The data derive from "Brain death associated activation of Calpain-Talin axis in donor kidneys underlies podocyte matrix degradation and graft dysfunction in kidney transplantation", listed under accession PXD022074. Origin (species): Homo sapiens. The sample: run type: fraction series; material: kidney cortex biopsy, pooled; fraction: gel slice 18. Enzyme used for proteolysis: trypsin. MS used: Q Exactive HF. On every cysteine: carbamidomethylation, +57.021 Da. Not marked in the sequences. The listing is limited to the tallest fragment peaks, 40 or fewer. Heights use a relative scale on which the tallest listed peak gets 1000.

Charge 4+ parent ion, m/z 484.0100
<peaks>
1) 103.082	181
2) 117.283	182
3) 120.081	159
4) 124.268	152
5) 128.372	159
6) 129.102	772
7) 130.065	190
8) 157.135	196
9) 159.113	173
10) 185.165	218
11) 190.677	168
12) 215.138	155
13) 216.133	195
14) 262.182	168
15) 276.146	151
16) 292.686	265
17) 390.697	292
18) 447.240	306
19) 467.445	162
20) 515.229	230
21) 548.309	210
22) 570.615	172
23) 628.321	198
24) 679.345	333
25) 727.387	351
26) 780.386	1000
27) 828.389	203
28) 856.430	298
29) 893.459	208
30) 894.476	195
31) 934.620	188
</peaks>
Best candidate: VIRGWDEALLTMSKGEK
Chance of being right: 90%
Mods: none | Formula: C85H141N23O26S | Mass error: -1.5 ppm | Explained intensity: 55% | Backbone bonds with an ion: 6 of 16 | Protein match: Peptidyl-prolyl cis-trans isomerase FKBP3 (FKBP3, Q00688) | Taxon: Homo sapiens | Measured neutral mass: 1932.011 Da
Peak labels: 780.386 is y7, 129.102 is y1-H2O, 727.387 is b6, 679.345 is y6, 447.240 is y8^2, 856.430 is b7, 390.697 is y7^2, 185.165 is a2, 548.309 is y5, 893.459 is y8, 216.133 is int SK, 215.138 is int LT